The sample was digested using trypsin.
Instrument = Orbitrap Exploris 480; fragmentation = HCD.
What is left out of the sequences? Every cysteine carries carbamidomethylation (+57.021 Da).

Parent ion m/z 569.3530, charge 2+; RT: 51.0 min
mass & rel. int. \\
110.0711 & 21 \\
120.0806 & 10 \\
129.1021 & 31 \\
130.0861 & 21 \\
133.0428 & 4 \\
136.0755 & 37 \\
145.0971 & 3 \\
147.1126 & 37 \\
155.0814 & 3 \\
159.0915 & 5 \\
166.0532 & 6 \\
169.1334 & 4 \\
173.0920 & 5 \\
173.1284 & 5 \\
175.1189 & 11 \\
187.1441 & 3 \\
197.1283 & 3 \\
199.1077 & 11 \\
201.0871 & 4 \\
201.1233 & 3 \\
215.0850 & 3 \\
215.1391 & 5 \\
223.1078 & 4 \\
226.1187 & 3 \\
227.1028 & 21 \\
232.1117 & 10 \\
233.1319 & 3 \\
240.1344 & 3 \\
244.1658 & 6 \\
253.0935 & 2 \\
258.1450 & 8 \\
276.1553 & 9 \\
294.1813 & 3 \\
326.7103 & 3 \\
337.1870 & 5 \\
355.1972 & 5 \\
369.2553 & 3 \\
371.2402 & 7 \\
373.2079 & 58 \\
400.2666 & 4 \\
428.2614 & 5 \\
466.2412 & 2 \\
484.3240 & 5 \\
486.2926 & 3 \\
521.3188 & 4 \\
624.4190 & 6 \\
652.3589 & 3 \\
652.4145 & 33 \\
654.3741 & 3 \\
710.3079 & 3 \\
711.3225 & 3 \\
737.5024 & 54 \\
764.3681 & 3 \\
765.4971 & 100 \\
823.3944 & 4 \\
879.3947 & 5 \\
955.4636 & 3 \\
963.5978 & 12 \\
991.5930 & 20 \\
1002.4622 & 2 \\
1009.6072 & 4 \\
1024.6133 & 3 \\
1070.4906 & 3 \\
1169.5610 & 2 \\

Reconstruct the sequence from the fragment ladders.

A neutral mass of 1136.691 Da follows from the precursor at m/z 569.3530 with charge 2+.

y ladder from the C-terminus, baseline water + proton = 19.018:
y1 147.1126: +128.0948 = K
y2 276.1553: +129.0427 = E
y3 373.2079: +97.0526 = P
y4 486.2926: +113.0847 = L/I
y? 1024.6133: +538.3207 = a gap of unknown composition
MH+ - last y ion: 113.09 = L/I

b series, read from the N-terminus, beginning at a proton (1.007):
b2 215.1391: +214.1318 = possibly L/I + T
b3 371.2402: +156.1011 = R
b4 484.3240: +113.0838 = L/I
b6 652.4145: +168.0905 = possibly A + P
b7 765.4971: +113.0826 = L/I
b9 991.5930: +226.0959 = possibly E + P
From the final b ion to the whole peptide (MH+ minus water): 128.10 = K

From b 215.1391, y 1024.6133 and the neutral mass: 101.05 = T

From these steps alone: LTRL[168.0905]LPEK. Any L could be I.

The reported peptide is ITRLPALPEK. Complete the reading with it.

168.0905 Da is PA, whose residues add up to 168.090.
Calculated mass 1136.692 Da; observed 1136.691 Da.

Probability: 0.99
Fragment matches: 147.1126 [y1], 276.1553 [y2], 373.2079 [y3], 486.2926 [y4], 1024.6133 [y9], 215.1391 [b2], 371.2402 [b3], 484.3240 [b4], 652.4145 [b6], 326.7103 [b6++], 765.4971 [b7], 991.5930 [b9], 129.1021 [y1-H2O], 130.0861 [y1-NH3], 258.1450 [y2-H2O], 355.1972 [y3-H2O], 197.1283 [b2-H2O], 187.1441 [a2], 624.4190 [a6], 737.5024 [a7], 963.5978 [a9], 199.1077 [internal-PE-CO], 227.1028 [internal-PE]